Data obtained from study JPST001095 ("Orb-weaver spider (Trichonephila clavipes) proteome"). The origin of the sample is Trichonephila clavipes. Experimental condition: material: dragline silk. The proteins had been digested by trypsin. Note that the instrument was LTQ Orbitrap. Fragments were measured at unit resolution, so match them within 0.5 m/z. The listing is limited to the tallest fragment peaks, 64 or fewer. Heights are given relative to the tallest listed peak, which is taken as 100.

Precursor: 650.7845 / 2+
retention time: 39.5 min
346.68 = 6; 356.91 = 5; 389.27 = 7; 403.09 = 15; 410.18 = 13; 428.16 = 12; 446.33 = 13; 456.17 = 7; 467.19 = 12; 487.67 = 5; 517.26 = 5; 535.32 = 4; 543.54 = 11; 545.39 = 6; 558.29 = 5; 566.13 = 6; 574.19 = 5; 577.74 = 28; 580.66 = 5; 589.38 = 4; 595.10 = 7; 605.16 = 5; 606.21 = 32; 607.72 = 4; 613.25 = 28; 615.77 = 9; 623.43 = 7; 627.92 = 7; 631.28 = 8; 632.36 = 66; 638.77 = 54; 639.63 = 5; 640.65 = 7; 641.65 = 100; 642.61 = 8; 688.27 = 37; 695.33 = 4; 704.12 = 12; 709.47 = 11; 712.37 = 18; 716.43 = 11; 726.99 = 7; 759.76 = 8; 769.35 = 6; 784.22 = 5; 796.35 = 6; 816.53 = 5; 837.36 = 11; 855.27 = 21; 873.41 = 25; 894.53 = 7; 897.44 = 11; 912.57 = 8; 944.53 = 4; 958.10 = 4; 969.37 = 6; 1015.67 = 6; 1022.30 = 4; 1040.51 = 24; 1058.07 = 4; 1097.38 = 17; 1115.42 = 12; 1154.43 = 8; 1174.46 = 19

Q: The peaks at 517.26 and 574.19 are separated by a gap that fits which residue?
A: A difference of 56.93 is observed; it matches glycine (G), residue mass 57.02.

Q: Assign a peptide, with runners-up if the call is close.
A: GAGGGGAGGGQGAGGAGAGG
Assignment confidence: firm
Other contenders: none found

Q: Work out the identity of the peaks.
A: 389.27 [y6], 410.18 [b7-18], 428.16 [b7], 446.33 [y7], 467.19 [b8-18], 517.26 [y8], 574.19 [y9], 641.65 [precursor-18^2], 784.22 [b12], 837.36 [b13-18], 855.27 [b13], 873.41 [y13], 912.57 [b14], 944.53 [y14], 969.37 [b15], 1022.30 [b16-18], 1040.51 [b16], 1097.38 [b17], 1115.42 [y17], 1154.43 [y18-18]

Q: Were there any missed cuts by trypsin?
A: None.